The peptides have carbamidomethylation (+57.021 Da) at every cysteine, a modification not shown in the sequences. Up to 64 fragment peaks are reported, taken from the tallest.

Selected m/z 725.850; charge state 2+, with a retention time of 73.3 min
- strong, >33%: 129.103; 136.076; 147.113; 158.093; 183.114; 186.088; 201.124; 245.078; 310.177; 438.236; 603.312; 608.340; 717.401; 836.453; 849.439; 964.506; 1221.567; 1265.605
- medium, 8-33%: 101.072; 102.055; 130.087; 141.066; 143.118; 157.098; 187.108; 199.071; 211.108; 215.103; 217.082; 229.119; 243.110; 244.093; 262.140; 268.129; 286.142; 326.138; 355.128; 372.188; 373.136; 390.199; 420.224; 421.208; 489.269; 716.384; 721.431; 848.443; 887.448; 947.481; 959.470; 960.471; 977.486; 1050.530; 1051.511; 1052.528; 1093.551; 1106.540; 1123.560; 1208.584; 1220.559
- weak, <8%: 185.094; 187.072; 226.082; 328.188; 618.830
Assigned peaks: 186.088: b2, 158.093: a2, 129.103: y1-H2O, 1265.605: y11, 147.113: y1, 608.340: y5, 310.177: y2, 836.453: y7, 136.076: imm. Y, 438.236: y3, 964.506: y8, 1208.584: y10, 102.055: imm. E, 130.087: y1-NH3, 721.431: y6, 101.072: imm. Q, 947.481: y8-NH3, 373.136: N(+0.98)EQ internal, 243.110: b3, 1093.551: y9, 421.208: y3-NH3, 286.142: DLG internal, 244.093: AGN(+0.98) internal, 420.224: y3-H2O, 355.128: N(+0.98)EQ-H2O internal, 226.082: b3-NH3
Putative IDs: {"NAGN(+0.98)EQDLGIQYK": 0.90}
Modifications: deamidation on N4; Chemical formula: C61H95N17O24; Monoisotopic mass: 1449.6736 Da; Intensity explained: 49%; Bond coverage: 10 of 12; Species: Homo sapiens; Order not shown by the fragments: N1-A2, G9-I10

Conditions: Source species: Homo sapiens. The sample: material: cell line. Digestion protease: trypsin. The peptide ions were fragmented by HCD.